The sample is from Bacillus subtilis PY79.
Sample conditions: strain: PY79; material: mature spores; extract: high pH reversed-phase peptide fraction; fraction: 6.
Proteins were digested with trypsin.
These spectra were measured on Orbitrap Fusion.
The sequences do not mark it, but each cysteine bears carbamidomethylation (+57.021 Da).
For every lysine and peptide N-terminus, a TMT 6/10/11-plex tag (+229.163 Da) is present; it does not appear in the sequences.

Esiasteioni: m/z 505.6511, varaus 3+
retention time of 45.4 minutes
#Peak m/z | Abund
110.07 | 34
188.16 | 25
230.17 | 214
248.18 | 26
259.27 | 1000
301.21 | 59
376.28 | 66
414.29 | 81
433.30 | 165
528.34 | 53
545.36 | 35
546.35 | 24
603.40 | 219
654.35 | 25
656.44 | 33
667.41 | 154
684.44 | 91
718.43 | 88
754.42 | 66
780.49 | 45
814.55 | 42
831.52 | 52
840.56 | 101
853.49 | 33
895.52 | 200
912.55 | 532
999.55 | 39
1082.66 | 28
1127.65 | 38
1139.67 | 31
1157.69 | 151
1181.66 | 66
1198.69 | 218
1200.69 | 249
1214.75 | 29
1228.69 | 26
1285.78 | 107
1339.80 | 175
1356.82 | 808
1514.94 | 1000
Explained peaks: 230.17 (whole tag), 301.21 (b1), 376.28 (y1), 414.29 (b2), 433.30 (y2), 528.34 (b3), 603.40 (y4), 656.44 (a4), 667.41 (b4-NH3), 684.44 (b4), 718.43 (y5), 780.49 (b5-NH3), 831.52 (y6), 895.52 (b6-NH3), 912.55 (b6), 1082.66 (b8), 1139.67 (b9), 1214.75 (y9), 1514.94 (precursor)
Potential peptides:
1. ALNRLDVAGK: 99%
Modifications: only the fixed ones; Monoisotopic mass: 1513.9346 Da; Error: -2.1 ppm; Intensity explained: 49%; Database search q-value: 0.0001; Taxon: Bacillus subtilis